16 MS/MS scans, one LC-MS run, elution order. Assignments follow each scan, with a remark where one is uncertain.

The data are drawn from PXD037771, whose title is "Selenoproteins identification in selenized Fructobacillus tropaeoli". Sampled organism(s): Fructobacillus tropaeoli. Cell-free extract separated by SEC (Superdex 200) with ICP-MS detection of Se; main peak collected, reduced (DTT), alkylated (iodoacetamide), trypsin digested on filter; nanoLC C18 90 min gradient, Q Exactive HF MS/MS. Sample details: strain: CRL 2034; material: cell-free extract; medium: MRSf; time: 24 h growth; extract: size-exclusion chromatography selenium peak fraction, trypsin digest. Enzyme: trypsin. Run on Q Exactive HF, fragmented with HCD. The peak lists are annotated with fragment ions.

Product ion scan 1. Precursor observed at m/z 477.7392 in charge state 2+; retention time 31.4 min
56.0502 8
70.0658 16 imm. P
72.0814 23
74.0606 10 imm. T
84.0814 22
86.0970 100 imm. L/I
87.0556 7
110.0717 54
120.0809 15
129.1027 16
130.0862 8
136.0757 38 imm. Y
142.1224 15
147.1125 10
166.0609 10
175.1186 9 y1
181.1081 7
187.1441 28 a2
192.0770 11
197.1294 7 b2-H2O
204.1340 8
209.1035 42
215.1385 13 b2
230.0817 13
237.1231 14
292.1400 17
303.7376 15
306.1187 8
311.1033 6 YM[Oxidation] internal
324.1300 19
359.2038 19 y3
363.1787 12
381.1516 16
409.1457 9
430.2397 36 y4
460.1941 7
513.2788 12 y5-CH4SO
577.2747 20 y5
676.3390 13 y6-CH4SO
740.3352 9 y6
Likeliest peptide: LTYM[Oxidation]APSR (prob. 0.99)

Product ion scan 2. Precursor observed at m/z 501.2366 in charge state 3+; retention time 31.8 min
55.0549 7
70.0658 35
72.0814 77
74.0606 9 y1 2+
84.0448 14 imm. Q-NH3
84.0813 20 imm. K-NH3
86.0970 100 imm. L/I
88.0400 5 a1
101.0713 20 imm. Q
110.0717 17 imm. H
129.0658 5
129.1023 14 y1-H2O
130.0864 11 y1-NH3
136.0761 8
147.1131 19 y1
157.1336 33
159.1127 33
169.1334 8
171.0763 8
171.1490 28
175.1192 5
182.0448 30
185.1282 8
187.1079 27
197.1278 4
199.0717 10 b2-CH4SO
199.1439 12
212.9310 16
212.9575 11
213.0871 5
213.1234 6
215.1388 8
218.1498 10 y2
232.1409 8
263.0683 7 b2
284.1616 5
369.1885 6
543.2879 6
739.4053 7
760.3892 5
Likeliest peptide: DM[Oxidation]ATGHQADLDLAK (prob. 0.60)

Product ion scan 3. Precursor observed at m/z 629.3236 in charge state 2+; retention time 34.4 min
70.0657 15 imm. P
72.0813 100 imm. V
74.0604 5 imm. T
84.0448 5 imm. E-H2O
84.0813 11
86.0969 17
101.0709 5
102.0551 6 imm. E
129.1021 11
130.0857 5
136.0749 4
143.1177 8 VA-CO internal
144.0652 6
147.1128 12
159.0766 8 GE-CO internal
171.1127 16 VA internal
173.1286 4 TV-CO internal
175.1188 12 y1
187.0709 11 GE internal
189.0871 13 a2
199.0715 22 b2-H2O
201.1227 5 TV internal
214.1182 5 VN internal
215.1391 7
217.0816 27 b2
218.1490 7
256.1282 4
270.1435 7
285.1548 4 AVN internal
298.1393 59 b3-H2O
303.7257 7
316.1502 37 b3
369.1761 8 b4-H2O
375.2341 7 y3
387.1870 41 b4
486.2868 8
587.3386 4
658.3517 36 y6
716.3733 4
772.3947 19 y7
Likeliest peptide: DTVAVNPGETVR (prob. 0.99)

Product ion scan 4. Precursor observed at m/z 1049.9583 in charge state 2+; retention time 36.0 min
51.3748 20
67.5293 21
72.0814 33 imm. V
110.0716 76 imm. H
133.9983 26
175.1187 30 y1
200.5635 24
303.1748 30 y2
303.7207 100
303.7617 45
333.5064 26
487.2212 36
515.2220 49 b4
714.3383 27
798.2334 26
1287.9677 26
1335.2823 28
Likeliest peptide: VYDHFAQENEAEYAEQR (prob. 0.60)

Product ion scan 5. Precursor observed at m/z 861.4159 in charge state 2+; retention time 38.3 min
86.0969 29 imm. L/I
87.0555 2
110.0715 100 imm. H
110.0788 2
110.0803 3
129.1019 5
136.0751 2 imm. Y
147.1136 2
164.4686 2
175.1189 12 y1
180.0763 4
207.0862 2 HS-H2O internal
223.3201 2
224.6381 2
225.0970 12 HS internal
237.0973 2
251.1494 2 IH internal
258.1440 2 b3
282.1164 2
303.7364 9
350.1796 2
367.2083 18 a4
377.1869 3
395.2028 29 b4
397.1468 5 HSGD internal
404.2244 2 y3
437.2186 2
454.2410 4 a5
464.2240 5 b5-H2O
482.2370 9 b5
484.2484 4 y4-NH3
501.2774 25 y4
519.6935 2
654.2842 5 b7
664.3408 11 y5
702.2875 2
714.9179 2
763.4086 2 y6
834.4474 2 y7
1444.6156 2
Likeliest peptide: SGIHSGDSFAVYPTQR (prob. 0.99)

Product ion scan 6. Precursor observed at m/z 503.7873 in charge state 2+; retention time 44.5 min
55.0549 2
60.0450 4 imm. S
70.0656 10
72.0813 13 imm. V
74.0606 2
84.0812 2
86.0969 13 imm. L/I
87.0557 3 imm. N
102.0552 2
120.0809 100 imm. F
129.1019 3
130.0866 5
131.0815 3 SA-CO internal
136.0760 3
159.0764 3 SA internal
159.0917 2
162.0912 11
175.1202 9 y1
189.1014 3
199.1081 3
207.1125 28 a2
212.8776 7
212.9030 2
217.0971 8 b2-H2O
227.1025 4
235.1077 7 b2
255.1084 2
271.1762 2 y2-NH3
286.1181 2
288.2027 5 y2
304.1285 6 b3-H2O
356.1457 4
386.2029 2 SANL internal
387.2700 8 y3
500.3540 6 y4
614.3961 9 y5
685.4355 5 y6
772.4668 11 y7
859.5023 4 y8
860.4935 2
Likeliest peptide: FSSANLVIR (prob. 0.99)

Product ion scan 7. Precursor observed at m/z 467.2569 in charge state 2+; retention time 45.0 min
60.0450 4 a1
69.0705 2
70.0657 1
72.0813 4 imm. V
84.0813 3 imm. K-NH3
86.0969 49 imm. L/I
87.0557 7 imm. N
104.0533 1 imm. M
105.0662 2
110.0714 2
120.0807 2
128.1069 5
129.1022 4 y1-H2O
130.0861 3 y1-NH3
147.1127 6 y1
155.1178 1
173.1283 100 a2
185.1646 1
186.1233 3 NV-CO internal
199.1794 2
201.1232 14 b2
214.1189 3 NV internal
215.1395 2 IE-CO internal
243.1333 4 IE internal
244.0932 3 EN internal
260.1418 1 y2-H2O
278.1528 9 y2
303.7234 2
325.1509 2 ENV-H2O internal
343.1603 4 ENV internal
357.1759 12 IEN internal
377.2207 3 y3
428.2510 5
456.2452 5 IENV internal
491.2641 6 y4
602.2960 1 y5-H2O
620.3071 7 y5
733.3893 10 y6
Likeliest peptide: SIIENVMK (prob. 0.99)

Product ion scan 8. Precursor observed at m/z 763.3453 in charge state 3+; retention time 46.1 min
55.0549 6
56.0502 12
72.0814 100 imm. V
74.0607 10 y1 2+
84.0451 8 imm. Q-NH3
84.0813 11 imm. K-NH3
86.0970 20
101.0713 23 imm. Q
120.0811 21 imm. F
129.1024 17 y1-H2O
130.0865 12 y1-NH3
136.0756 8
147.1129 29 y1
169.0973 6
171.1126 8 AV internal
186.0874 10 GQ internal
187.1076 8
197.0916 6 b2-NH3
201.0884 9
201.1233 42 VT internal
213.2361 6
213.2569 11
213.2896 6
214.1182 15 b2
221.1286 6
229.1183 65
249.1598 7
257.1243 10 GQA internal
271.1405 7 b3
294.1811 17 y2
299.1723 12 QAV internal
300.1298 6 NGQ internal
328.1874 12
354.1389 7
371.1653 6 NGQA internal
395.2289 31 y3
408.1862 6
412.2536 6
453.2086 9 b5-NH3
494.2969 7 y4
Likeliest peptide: VNGQAVDFTM[Oxidation]DNDQDQVTFK (prob. 0.90)

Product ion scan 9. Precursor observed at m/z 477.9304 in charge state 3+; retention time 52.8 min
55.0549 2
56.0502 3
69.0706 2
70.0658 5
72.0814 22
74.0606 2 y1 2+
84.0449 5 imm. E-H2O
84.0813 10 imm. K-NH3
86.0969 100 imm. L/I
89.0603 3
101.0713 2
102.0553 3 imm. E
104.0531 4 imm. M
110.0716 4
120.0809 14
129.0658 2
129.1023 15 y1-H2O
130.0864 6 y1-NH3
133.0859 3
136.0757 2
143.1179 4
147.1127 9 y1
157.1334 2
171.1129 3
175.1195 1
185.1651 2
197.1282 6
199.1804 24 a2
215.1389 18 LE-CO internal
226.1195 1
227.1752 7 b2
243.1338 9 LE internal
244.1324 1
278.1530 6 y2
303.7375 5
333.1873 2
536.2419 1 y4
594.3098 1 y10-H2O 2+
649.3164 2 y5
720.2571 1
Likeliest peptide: LLEIADKLEEMK (prob. 0.90)

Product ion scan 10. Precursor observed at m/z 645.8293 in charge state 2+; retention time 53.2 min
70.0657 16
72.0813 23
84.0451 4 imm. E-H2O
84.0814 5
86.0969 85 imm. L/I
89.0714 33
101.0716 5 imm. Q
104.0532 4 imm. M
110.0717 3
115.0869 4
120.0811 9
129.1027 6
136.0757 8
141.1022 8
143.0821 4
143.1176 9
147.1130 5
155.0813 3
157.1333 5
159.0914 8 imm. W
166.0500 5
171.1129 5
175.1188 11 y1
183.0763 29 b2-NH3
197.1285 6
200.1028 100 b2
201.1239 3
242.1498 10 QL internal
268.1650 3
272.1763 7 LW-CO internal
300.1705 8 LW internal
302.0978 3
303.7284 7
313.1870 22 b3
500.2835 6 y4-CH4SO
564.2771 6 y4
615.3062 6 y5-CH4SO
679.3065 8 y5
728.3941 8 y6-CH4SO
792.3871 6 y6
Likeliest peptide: AQLWLDEM[Oxidation]LR (prob. 0.99)

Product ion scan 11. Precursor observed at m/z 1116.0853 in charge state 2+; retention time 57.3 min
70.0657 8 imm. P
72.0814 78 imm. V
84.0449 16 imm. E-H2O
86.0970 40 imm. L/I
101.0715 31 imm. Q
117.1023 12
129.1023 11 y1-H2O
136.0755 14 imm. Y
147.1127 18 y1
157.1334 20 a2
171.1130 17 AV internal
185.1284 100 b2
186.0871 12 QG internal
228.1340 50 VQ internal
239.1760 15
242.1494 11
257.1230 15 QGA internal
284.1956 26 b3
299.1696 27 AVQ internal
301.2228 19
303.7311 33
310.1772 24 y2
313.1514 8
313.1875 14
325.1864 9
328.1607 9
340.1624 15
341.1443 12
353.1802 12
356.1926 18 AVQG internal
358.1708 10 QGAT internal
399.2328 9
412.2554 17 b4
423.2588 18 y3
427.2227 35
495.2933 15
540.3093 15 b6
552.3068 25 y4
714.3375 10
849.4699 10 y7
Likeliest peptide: IAVQGATSSAGYIYPTVELYK (prob. 0.90)

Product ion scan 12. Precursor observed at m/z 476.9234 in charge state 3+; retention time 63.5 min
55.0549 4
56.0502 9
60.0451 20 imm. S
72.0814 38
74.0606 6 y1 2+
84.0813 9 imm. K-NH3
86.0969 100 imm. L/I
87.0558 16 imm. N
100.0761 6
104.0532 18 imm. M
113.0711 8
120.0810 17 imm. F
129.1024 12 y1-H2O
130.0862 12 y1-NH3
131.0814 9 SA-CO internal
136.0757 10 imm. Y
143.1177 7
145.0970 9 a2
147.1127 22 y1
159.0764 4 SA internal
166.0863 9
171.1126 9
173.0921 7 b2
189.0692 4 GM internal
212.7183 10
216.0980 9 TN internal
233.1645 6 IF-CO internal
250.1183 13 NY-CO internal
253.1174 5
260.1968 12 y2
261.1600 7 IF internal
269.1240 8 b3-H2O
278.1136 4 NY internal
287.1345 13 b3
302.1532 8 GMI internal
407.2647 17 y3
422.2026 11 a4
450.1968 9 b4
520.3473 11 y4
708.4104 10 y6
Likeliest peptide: ATNYLSAGMIFLK (prob. 0.99)

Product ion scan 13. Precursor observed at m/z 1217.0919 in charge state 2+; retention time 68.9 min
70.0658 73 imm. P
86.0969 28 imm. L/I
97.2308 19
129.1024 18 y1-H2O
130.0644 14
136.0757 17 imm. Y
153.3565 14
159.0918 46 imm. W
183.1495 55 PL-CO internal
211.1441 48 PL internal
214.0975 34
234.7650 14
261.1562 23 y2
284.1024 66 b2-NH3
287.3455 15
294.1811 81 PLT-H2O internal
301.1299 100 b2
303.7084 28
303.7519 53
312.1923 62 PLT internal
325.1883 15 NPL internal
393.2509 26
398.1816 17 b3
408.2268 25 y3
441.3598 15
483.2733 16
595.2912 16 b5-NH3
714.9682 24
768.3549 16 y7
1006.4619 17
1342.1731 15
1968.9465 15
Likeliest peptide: WNPLTVQNVVSYYTGTSDFNK (prob. 0.90)

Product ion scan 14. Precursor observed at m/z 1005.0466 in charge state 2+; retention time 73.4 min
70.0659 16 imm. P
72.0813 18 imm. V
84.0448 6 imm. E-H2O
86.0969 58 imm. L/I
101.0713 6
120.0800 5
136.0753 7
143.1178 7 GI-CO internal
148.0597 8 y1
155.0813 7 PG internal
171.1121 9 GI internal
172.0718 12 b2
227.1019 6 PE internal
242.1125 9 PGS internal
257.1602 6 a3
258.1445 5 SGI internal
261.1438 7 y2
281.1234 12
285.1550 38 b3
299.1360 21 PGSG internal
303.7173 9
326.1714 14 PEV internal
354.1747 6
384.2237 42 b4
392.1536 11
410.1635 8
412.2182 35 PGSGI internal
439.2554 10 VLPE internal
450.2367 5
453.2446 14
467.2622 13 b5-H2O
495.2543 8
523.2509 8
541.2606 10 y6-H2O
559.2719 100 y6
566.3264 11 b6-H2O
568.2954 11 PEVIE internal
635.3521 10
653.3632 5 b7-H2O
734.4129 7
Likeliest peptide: NGIVTVSVLPEVIEPGSGIE (prob. 0.90)

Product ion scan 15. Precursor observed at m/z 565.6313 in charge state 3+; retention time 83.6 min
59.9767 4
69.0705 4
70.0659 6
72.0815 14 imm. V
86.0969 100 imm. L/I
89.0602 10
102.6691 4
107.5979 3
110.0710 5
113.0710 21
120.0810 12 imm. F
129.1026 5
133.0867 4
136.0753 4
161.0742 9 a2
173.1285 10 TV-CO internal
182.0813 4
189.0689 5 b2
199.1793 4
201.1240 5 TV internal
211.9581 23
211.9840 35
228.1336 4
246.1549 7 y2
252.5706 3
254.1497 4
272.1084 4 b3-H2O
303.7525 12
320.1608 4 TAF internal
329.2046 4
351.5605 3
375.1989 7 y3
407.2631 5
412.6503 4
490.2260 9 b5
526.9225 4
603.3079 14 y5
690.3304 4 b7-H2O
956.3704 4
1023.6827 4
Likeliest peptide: GMTVTAFIASLIDEAR (prob. 0.90)

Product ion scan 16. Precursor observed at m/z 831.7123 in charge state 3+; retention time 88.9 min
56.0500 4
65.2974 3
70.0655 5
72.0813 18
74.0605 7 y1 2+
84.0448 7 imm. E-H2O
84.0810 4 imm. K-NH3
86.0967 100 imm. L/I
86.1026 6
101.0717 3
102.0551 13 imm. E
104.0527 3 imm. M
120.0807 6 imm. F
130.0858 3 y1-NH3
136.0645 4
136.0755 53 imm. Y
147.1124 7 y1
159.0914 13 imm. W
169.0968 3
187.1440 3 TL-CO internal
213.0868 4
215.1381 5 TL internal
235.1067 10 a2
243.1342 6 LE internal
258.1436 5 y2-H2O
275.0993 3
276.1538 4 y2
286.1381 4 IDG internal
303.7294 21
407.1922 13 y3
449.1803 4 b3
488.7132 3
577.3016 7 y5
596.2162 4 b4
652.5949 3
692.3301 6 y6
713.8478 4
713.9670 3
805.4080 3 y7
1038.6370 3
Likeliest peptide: DFWM[Oxidation]SAEETLEYGLIDGIMEK (prob. 0.90)